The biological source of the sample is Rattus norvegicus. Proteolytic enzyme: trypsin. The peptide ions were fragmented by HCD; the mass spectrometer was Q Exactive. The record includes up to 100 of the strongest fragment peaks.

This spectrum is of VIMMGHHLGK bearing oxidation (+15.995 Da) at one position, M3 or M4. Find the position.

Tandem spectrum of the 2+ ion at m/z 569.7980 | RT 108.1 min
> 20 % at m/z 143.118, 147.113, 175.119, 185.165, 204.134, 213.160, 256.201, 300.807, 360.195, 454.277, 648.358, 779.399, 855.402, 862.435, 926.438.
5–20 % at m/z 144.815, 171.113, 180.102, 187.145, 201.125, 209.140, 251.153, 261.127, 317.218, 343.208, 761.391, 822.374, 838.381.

With the modification at M3, the peptide reads VIM(+15.99)MGHHLGK. Ion evidence (b3 at 360.195 and y7 at 779.399) fits M3, not M4.

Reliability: very strong, 99%
Marked peaks: a2 at 185.17, internal LG-CO at 143.12, y2 at 204.13, y8 at 926.44, y8-CH4SO at 862.44, y1 at 147.11, y7 at 779.40, b2 at 213.16, y4 at 454.28, y6 at 648.36, b3 at 360.20, y3 at 317.22, internal LG at 171.11, b7 at 822.37, internal IM(+15.99) at 261.13